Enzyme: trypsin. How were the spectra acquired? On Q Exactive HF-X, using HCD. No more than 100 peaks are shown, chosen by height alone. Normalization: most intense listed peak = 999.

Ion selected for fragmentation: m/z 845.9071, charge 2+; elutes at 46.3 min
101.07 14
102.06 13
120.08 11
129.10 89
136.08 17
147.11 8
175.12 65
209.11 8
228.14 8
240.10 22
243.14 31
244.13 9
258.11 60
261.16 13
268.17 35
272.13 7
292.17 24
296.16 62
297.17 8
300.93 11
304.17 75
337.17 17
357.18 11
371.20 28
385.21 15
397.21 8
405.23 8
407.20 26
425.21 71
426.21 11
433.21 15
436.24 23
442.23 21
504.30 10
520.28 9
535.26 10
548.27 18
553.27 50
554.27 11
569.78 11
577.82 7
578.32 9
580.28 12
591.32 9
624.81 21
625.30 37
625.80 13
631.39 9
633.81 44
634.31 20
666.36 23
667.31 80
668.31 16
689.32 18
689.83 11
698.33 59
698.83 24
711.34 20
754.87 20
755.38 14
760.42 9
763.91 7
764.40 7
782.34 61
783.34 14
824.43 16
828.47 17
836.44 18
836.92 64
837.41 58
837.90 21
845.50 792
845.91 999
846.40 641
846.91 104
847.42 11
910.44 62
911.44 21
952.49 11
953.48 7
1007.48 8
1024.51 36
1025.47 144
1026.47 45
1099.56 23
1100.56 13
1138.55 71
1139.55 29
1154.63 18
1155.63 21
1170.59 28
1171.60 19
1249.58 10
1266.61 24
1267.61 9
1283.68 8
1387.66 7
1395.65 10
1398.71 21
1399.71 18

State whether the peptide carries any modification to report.
Yes, it carries cyclisation to pyroglutamate on the N-terminus.

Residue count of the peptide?
Its length is 14 residues.

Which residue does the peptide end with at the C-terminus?
Arginine, i.e. R.

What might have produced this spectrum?
[Gln->pyro-Glu]-QAIEQIDKDSFEER, probability 99%

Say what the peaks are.
Imm-Q at 101.07, Imm-E at 102.06, Imm-F at 120.08, y1+ at 175.12, int. EQ-H2O at 240.10, int. IE at 243.14, int. DK at 244.13, int. EQ at 258.11, a3+ at 268.17, b3+ at 296.16, b3+ isotope at 297.17, y2+ at 304.17, int. IEQ at 371.20, a4+ at 397.21, b4-H2O+ at 407.20, b4+ at 425.21, b4+ isotope at 426.21, y3+ at 433.21, int. AIEQ at 442.23, b5-H2O+ at 535.26, b5+ at 553.27, b5+ isotope at 554.27, y9++ at 569.78, y4+ at 580.28, y10-H2O++ at 624.81, y10-NH3++ at 625.30, y10-NH3++ isotope at 625.80, y10++ at 633.81, y10++ isotope at 634.31, b6+ at 666.36, y5+ at 667.31, y5+ isotope at 668.31, y11++ at 698.33, y11++ isotope at 698.83, y12++ at 754.87, y12++ isotope at 755.38, y6+ at 782.34, y6+ isotope at 783.34, prec++ at 845.91, y7+ at 910.44, y7+ isotope at 911.44, b9-NH3+ at 1007.48, b9+ at 1024.51, y8+ at 1025.47, y8+ isotope at 1026.47, y9+ at 1138.55, y9+ isotope at 1139.55, y10-NH3+ at 1249.58, y10+ at 1266.61, y10+ isotope at 1267.61, b12+ at 1387.66, y11+ at 1395.65
Another precursor seems to contribute: YKDIAFQLYGTENK, charge 2, m/z 845.44; its peaks: y1+ at 147.11, y2+ at 261.16, b2+ at 292.17, b4+ at 520.28, y5+ at 548.27, b5+ at 591.32, y6+ at 711.34, y7+ at 824.43, y8+ at 952.49, y9+ at 1099.56, y10+ at 1170.59, y11+ at 1283.68, y12+ at 1398.71